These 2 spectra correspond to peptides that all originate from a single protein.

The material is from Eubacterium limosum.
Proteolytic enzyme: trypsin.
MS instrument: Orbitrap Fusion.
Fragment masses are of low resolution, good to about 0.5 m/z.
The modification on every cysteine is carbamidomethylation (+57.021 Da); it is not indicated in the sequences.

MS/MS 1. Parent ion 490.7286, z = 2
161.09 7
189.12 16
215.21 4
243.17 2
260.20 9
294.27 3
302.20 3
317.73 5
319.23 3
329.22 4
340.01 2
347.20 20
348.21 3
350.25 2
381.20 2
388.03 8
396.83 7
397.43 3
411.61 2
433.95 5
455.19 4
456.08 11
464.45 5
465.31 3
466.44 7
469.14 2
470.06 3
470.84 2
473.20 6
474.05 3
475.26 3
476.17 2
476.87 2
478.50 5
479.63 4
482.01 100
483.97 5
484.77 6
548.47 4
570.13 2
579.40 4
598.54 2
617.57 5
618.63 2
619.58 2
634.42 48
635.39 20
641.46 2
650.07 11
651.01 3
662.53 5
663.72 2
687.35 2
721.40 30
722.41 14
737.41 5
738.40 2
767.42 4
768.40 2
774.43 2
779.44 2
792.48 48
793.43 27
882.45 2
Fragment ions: precursor-H2O^2 (482.01), y5 (634.42), y7 (792.48), y6 (721.40), y7 13C (793.43), b4 (347.20), y5 13C (635.39), b2 (189.12), y6 13C (722.41), b3 (260.20), a2 (161.09), b4-H2O (329.22), y2 (294.27), a4 (319.23), y7-H2O (774.43), b7 (687.35)
Rank 1: GMASPENFK
Match confidence: 98%

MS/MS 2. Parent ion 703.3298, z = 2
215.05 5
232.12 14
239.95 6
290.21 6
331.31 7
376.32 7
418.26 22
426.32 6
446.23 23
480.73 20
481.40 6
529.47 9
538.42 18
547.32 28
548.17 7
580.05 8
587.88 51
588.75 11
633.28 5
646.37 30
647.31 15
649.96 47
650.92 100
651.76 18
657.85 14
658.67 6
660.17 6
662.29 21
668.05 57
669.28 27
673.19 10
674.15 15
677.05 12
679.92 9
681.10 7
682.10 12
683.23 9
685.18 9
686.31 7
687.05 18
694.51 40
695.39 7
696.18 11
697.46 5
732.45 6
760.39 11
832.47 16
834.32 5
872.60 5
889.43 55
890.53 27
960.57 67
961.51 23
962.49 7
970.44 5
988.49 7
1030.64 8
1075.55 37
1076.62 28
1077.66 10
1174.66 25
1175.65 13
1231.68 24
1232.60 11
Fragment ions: y8 (960.57), y11^2 (668.05), y7 (889.43), y10^2 (587.88), precursor-H2O^2 (694.51), y9 (1075.55), y5 (646.37), y4 (547.32), y9 13C (1076.62), y7 13C (890.53), y10 (1174.66), b11 (1231.68), y8 13C (961.51), b4 (446.23), y3 (418.26), y8^2 (480.73), y9^2 (538.42), y6 (832.47), y5 13C (647.31), b2 (232.12), y10 13C (1175.65), b11 13C (1232.60), b7 (760.39), y4 13C (548.17), b3 (331.31), b9 (988.49), y2 (290.21), y7-NH3 (872.60), b2-NH3 (215.05), b9-H2O (970.44)
Rank 1: ACVDAGWVEKDR
Match confidence: 99%

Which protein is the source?
Electron transfer flavoprotein subunit alpha (B2M23_01170, A0A0U3GD27).

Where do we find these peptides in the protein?
GMASPENFK (223-231), ACVDAGWVEKDR (249-260).

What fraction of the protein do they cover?
6% (21 of 336 residues).